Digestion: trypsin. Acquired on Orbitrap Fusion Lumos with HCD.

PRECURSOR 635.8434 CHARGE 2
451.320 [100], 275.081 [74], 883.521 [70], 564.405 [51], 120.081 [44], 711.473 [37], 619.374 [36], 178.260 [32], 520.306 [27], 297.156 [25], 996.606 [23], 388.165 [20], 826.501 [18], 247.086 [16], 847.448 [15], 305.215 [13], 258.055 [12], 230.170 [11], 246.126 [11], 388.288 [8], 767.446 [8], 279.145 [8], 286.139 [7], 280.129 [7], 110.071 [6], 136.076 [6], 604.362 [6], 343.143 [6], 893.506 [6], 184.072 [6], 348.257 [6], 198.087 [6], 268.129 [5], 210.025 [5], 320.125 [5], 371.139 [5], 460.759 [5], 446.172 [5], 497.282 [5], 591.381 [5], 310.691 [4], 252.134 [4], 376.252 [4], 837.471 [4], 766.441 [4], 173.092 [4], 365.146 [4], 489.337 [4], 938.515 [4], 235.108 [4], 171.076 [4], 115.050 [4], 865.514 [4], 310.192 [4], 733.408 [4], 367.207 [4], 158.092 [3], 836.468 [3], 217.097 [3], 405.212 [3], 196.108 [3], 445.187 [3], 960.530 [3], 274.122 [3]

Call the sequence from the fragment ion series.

The 2+ precursor ion, m/z 635.8434, has neutral mass 1269.672 Da.

Reading from the C-terminal end, the y series starts at water plus a proton (19.018):
y1 451.320: +432.302 = K(+304.21)
y2 564.405: +113.085 = L/I
y3 711.473: +147.068 = F
y4 826.501: +115.028 = D
y5 883.521: +57.020 = G
y6 996.606: +113.085 = L/I
Taking the last y ion from MH+ leaves 274.07 = perhaps C(+57.02) + N (order unknown)

The b ladder begins at 1.007 (a proton) and is read from the N-terminus:
b2 275.081: +274.074 = perhaps C(+57.02) + N (order unknown)
b3 388.165: +113.084 = L/I
b4 445.187: +57.022 = G

These steps get as far as [274.074 Da]LGDFLK(+304.21), leaving the gaps open. L stands for leucine or isoleucine, which have the same mass.

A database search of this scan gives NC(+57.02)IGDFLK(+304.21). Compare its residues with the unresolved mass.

274.074 = NC(+57.02) (calculated 274.074)
Calculated mass 1269.671 Da; observed 1269.672 Da.

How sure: 99%
Annotated peaks:
Imm-F: 120.081
internal C(+57.02)I-CO: 246.126
a2: 247.086
b2-NH3: 258.055
internal C(+57.02)I: 274.122
b2: 275.081
internal IGD: 286.139
whole tag: 305.215
internal GDF: 320.125
b3-NH3: 371.139
b3: 388.165
b4: 445.187
internal C(+57.02)IGD: 446.172
y1: 451.320
y2: 564.405
y3: 711.473
y4: 826.501
y5-H2O: 865.514
y5: 883.521
y6: 996.606